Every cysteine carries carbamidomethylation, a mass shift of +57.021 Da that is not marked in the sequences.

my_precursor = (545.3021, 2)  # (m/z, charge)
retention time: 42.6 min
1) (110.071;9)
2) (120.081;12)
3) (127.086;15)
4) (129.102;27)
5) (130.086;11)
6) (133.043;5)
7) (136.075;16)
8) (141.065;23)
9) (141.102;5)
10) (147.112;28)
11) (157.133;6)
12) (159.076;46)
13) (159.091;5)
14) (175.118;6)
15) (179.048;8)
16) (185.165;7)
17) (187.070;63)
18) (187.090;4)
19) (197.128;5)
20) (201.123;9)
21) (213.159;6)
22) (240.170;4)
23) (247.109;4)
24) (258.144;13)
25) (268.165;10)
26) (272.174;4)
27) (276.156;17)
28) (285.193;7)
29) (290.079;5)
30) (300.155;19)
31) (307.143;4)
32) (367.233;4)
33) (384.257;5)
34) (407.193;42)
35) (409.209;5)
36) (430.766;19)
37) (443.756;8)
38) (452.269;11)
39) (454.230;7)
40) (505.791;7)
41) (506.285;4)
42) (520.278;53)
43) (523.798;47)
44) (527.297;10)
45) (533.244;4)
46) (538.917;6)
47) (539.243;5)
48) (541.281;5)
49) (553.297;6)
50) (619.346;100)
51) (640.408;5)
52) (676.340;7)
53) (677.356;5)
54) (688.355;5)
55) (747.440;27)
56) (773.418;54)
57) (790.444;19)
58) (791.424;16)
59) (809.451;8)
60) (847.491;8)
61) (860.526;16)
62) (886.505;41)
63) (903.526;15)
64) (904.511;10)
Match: GELK(carb)VLMEK
Probability: 0.90
Molecular formula: C47H84N12O15S
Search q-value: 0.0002
Protein's organism: Homo sapiens
Residues whose order the peaks leave open: G1-E2
Peak annotations: 619.346: y(5), 187.070: b(2), 773.418: y(6)-NH3, 520.278: y(4), 159.076: a(2), 407.193: y(3), 886.505: y(7)-NH3, 147.112: y(1), 129.102: y(1)-H2O, 790.444: y(6), 300.155: b(3), 276.156: y(2), 903.526: y(7), 258.144: y(2)-H2O, 130.086: y(1)-NH3, 452.269: y(7)(2+), 443.756: y(7)-NH3(2+), 285.193: internal LK(carb), 454.230: b(4)-NH3, 185.165: internal VL-CO, 213.159: internal VL, 553.297: b(5)-NH3, 384.257: internal LK(carb)V

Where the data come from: Taxon: Homo sapiens. Recorded for this sample: material: colon biopsy tissue; clinical group: severe ulcerative colitis; treatment: none (no infliximab history). For digestion, trypsin was used. The measurements used Orbitrap Exploris 480 as the mass spectrometer and HCD for fragmentation.